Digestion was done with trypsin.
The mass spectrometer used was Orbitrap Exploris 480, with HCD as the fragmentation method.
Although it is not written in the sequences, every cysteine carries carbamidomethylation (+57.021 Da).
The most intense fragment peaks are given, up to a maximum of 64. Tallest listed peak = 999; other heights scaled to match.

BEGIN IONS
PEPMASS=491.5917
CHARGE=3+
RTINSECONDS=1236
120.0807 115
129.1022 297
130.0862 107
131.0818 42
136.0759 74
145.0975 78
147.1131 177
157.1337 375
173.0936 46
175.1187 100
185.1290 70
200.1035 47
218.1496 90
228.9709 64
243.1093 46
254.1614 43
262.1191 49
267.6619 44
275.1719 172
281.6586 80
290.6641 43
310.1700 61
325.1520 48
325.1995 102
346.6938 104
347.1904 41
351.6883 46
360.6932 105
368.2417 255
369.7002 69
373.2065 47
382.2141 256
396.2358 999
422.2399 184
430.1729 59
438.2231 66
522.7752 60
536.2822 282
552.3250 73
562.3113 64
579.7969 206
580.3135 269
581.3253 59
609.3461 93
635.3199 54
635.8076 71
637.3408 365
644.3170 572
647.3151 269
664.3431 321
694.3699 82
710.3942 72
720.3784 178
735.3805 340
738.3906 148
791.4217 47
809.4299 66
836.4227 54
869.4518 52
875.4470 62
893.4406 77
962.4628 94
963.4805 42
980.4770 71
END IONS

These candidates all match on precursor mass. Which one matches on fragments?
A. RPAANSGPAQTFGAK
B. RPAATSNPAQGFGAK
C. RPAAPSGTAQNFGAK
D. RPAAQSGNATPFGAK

Choose C, RPAAPSGTAQNFGAK. Matched b and y ions per candidate: 8 for A, 7 for B, 19 for C and 7 for D.

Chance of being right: 0.99
Fragment assignments:
| m/z | ion |
|---|---|
| 396.2358 | b4+ |
| 637.3408 | b7+ |
| 735.3805 | y7+ |
| 664.3431 | y6+ |
| 129.1022 | y1-H2O+ |
| 536.2822 | y5+ |
| 580.3135 | b6+ |
| 647.3151 | y6-NH3+ |
| 368.2417 | a4+ |
| 422.2399 | y4+ |
| 720.3784 | b8-H2O+ |
| 147.1131 | y1+ |
| 275.1719 | y3+ |
| 738.3906 | b8+ |
| 120.0807 | immonium F |
| 130.0862 | y1-NH3+ |
| 360.6932 | b8-H2O++ |
| 325.1995 | b3+ |
| 962.4628 | y10-H2O+ |
| 609.3461 | a7+ |
| 218.1496 | y2+ |
| 281.6586 | b6-H2O++ |
| 145.0975 | int(TA-CO) |
| 893.4406 | y9+ |
| 552.3250 | a6+ |
| 710.3942 | a8+ |
| 980.4770 | y10+ |
| 369.7002 | b8++ |
| 809.4299 | b9+ |
| 438.2231 | y9-H2O++ |
| 562.3113 | b6-H2O+ |
| 875.4470 | y9-H2O+ |
| 310.1700 | b7-H2O++ |
| 836.4227 | y8+ |
| 262.1191 | int(NF) |
| 791.4217 | b9-H2O+ |
| 200.1035 | int(AQ) |
| 243.1093 | int(QN) |
| 173.0936 | int(TA) |
| 254.1614 | b2+ |
| 290.6641 | b6++ |